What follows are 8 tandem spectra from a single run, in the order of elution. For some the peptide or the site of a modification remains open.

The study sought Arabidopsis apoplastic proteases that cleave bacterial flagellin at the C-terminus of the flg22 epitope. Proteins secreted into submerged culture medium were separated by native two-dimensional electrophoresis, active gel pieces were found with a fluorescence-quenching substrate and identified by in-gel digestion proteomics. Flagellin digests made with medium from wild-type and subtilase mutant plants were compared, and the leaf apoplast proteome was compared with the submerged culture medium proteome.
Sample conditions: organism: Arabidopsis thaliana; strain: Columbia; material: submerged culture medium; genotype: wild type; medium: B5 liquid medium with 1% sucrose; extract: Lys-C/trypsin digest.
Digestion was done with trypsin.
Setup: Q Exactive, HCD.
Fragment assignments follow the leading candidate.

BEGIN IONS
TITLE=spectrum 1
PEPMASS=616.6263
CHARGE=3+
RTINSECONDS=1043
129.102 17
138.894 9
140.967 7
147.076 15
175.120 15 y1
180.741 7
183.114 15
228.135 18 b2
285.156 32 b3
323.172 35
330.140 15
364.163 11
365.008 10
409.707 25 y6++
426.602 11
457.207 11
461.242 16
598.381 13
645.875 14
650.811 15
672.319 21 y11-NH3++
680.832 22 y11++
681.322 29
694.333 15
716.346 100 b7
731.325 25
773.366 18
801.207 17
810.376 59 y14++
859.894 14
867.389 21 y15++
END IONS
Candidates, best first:
- LNGMAQTTPDRQQAC[+57.0215]R via the M+1 peak | 85%
Elemental formula: C72H123N27O26S2

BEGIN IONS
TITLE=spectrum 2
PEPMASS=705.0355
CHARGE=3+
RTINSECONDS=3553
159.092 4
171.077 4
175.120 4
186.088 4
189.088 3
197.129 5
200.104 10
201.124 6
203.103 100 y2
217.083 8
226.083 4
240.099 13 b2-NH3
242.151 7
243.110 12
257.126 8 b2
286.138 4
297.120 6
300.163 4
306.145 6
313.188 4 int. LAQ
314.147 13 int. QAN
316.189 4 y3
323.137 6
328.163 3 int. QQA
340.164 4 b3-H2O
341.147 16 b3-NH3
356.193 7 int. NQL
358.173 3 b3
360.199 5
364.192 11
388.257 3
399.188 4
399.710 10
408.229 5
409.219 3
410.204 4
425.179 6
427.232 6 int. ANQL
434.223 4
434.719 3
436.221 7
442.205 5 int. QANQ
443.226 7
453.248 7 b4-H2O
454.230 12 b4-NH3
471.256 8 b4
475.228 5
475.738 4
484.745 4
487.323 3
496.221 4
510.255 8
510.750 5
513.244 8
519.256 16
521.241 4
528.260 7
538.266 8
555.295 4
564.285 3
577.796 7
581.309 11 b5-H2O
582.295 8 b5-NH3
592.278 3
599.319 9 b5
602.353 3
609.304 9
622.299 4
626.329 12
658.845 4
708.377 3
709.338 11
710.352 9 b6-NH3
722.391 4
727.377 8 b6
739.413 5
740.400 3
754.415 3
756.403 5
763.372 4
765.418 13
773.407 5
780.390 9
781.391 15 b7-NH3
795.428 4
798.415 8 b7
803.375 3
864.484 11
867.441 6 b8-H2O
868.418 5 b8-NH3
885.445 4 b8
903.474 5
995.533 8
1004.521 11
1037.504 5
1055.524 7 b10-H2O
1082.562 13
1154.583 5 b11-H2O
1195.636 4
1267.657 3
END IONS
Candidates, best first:
- QQTLQQASTSVLAQANQLPS | 90%
Elemental formula: C88H149N27O33
Protein: Flagellin (fliC, Q884Y7)
Termini: one end was not made by the enzyme

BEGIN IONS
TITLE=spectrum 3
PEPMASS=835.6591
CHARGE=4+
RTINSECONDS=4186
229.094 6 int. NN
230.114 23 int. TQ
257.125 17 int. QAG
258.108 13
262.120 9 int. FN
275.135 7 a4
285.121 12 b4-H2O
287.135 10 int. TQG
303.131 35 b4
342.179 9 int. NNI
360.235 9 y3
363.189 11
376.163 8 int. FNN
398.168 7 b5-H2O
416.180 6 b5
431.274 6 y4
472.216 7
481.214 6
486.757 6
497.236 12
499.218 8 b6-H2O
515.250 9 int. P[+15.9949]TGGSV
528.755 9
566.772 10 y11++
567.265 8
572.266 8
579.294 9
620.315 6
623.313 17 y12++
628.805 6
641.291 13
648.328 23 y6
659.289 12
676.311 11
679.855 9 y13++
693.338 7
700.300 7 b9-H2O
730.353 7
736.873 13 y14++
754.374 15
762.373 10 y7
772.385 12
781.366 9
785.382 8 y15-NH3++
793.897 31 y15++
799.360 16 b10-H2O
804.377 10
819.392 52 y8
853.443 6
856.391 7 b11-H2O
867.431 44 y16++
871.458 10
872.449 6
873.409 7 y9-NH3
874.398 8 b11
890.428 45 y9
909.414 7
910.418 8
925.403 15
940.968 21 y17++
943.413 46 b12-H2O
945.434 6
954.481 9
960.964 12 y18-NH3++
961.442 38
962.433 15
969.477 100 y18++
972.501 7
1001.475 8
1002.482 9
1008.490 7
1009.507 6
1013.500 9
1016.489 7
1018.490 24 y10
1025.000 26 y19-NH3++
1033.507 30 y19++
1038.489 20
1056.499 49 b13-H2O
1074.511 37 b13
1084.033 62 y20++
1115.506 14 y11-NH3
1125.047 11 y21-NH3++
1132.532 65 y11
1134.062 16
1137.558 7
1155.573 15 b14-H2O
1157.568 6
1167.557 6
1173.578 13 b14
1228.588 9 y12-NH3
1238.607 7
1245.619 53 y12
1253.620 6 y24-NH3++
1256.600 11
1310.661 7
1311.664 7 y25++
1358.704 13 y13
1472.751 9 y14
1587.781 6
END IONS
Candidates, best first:
- GSGTP[+15.9949]TGGSVGSIVTQGFFNNIINQAGNGC[+57.0215]AGKR | 90%
Elemental formula: C139H223N45O49S
Protein: Endochitinase At2g43590 (At2g43590, O24658)

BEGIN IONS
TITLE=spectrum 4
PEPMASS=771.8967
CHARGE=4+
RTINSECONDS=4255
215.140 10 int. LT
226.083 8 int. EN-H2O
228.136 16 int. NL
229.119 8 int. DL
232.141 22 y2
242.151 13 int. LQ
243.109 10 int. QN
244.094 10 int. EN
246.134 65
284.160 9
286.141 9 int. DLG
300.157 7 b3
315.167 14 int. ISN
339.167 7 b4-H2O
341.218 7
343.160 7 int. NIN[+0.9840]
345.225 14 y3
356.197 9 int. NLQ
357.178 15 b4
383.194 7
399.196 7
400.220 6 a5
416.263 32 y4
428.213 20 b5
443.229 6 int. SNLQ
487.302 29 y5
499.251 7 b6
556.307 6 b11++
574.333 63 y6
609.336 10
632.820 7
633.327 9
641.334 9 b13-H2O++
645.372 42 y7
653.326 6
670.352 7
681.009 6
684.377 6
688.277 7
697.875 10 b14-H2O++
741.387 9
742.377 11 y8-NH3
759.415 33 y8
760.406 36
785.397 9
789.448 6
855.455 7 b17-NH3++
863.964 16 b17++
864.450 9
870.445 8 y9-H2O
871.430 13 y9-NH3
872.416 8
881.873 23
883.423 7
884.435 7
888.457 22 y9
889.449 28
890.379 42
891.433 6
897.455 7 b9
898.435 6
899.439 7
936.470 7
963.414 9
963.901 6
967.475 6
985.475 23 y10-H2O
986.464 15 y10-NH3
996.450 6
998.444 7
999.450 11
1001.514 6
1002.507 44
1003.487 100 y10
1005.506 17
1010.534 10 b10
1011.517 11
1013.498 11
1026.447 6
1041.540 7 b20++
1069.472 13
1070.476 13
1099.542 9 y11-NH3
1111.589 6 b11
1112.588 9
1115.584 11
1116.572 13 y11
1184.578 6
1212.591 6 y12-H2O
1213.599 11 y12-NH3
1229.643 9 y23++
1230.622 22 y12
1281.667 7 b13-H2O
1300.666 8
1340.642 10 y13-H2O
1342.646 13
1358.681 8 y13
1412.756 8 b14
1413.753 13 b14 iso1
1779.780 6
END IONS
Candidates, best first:
- ADLGAAQNRLTSTISNLQNIN[+0.9840]ENASAALGR | 80%
- ADLGAAQNRLTSTISNLQNINEN[+0.9840]ASAALGR | 15%
Protein: Flagellin (fliC, Q884Y7)

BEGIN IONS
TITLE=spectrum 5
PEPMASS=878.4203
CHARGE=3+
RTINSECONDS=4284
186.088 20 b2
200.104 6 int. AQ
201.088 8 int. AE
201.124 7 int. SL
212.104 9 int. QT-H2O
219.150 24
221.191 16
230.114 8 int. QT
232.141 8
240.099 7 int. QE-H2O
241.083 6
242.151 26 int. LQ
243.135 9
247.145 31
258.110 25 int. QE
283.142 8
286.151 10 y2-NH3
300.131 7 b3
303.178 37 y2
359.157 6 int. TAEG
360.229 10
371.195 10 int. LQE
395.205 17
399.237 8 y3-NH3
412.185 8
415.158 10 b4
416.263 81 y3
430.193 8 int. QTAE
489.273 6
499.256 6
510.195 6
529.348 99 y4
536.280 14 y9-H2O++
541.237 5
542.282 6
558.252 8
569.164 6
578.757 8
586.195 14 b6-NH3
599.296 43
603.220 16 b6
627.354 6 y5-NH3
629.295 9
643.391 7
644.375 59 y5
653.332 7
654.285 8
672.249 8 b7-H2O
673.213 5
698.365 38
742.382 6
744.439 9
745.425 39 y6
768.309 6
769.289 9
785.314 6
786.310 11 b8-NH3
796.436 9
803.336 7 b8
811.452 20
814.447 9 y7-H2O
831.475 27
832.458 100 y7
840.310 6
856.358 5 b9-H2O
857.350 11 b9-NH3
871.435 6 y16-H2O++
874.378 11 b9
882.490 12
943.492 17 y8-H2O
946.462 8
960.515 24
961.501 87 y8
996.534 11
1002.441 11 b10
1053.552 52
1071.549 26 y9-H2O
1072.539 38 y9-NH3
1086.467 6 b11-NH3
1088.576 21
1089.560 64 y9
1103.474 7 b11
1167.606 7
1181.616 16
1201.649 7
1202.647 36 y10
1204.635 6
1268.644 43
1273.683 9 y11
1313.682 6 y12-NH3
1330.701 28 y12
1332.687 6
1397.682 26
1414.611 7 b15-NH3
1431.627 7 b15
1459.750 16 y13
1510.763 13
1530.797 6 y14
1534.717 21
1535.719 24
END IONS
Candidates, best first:
- NANDGMSLAQTAEGALQESTN[+0.9840]ILQR | 98%
Elemental formula: C106H177N33O43S
Protein: Flagellin (fliC, Q884Y7)

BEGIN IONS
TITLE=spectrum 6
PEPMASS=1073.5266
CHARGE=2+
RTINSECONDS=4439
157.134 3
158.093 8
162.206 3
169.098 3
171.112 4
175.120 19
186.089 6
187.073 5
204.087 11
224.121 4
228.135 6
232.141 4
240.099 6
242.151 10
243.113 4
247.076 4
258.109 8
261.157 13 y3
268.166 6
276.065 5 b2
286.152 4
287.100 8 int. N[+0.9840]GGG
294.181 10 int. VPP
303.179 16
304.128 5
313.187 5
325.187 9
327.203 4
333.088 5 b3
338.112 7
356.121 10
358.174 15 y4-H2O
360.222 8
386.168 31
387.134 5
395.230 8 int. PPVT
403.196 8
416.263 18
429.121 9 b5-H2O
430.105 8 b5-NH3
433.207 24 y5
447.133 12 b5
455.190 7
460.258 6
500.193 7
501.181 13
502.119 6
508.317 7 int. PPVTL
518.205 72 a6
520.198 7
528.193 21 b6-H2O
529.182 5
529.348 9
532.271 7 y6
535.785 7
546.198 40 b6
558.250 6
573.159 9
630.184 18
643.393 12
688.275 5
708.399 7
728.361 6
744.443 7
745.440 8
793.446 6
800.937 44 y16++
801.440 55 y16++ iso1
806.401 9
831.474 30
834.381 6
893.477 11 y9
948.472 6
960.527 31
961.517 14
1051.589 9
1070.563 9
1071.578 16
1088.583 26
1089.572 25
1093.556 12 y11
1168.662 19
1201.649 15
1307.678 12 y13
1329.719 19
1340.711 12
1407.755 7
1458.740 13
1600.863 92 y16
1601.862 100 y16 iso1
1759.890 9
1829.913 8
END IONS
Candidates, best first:
- C[+57.0215]N[+0.9840]GGGVPPVTLAEFTLVGDGGK | 90%
Elemental formula: C93H148N24O32S

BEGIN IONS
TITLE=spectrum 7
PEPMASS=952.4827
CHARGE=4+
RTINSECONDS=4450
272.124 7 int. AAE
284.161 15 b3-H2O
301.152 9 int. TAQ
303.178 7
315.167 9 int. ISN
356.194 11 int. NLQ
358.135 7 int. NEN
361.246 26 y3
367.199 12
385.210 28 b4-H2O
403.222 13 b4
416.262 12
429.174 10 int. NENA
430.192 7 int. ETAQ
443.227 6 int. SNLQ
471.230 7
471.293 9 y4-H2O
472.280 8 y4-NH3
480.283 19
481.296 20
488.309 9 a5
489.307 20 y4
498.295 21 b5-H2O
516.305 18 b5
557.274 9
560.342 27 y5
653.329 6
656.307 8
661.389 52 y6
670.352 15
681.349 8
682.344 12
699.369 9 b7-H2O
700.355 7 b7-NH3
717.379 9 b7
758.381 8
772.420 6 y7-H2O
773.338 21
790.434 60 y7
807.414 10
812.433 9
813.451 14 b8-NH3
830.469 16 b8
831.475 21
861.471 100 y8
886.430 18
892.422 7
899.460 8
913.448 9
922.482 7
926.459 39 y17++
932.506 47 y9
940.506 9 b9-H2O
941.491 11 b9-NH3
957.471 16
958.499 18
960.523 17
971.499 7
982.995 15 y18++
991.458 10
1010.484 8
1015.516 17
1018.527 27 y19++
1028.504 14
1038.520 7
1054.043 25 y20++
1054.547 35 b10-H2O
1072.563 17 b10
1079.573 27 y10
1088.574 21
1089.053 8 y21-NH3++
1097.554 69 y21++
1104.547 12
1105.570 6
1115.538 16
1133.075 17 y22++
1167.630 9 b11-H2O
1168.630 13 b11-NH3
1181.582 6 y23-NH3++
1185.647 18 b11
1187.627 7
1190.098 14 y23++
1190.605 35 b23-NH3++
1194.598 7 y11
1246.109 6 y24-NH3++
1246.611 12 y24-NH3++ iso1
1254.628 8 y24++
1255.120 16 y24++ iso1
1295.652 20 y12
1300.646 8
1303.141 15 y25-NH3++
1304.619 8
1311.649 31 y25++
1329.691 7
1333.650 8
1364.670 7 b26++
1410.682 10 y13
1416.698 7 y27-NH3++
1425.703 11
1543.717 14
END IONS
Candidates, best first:
- LTSTISNLQNINENASAALGRVQ[+0.9840]DTDFAAETAQLTK | 95%
Elemental formula: C160H264N46O61
Protein: Flagellin (fliC, Q884Y7)

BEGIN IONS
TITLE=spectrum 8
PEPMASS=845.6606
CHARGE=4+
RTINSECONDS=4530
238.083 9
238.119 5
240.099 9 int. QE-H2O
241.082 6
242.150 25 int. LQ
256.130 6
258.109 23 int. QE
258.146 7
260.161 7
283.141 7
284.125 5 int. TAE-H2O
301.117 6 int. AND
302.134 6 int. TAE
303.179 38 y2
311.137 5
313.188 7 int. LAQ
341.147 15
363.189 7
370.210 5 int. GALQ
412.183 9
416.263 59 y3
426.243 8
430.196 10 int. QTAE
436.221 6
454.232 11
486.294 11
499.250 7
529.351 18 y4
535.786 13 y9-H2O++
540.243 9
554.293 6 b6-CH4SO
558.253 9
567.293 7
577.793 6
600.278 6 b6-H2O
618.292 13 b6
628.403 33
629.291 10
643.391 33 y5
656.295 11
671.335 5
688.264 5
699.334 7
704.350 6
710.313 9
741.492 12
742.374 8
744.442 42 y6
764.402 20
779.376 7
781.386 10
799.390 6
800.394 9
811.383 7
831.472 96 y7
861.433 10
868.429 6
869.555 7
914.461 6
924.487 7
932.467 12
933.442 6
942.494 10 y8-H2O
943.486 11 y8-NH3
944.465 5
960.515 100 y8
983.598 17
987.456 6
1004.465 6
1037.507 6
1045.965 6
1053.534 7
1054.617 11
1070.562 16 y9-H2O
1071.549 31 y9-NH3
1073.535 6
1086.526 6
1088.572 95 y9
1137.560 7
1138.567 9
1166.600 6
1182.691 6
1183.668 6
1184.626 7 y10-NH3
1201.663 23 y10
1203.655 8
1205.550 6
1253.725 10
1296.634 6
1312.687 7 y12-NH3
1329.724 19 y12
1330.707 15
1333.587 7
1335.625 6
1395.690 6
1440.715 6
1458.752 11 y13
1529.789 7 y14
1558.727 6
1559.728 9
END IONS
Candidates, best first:
- GQTM[+15.9949]AIKNANDGMSLAQTAEGALQESTNILQR via the M+2 peak | 35%
- GQTMAIKNAN[+0.9840]DGM[+15.9949]SLAQTAEGALQESTNILQR via the M+1 peak | 20%
- GQTMAIKN[+0.9840]ANDGM[+15.9949]SLAQTAEGALQESTNILQR via the M+1 peak | 20%
- GQTMAIKNANDGM[+15.9949]SLAQ[+0.9840]TAEGALQESTNILQR via the M+1 peak | 5%